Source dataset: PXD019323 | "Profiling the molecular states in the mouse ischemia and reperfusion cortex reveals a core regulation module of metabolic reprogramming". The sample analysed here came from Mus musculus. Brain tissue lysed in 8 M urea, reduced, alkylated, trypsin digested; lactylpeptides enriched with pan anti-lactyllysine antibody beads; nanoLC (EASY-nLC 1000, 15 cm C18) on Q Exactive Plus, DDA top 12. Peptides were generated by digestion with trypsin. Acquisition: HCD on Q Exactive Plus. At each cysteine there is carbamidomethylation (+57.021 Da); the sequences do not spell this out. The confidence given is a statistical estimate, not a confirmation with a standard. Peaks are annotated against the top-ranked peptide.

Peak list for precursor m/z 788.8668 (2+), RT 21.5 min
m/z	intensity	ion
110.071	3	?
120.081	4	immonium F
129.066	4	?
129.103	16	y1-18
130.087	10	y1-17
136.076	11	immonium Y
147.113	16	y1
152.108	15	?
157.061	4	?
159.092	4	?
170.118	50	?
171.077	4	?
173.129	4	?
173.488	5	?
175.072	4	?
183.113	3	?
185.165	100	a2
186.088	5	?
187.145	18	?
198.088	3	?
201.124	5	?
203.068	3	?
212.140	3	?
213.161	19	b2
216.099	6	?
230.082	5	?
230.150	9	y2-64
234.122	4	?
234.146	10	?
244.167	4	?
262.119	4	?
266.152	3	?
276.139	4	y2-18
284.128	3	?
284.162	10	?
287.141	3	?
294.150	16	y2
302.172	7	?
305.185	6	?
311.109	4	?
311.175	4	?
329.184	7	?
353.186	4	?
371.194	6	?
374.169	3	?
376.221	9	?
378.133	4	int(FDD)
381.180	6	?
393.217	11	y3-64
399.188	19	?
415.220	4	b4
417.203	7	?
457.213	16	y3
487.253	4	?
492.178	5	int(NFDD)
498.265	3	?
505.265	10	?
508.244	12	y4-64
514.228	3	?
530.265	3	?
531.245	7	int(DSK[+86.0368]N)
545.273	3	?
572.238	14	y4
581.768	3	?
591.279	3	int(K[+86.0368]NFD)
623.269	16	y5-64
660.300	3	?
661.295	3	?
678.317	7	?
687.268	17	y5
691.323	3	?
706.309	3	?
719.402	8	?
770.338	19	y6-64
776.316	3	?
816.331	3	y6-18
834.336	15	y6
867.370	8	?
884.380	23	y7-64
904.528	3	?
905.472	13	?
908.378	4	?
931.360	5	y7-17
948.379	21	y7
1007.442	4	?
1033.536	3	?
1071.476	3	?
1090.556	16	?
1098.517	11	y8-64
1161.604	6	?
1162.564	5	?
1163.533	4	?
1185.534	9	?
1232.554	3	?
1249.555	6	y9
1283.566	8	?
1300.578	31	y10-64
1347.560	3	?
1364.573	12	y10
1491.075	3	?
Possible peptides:
1) LVDSK[+86.0368]NFDDYM[+15.9949]K: fairly confident
Chemical formula: C69H105N15O25S
Source protein: Fatty acid-binding protein, heart (Fabp3, P11404)
Location: 11-22
Organism: Mus musculus
Measured neutral mass: 1575.719 Da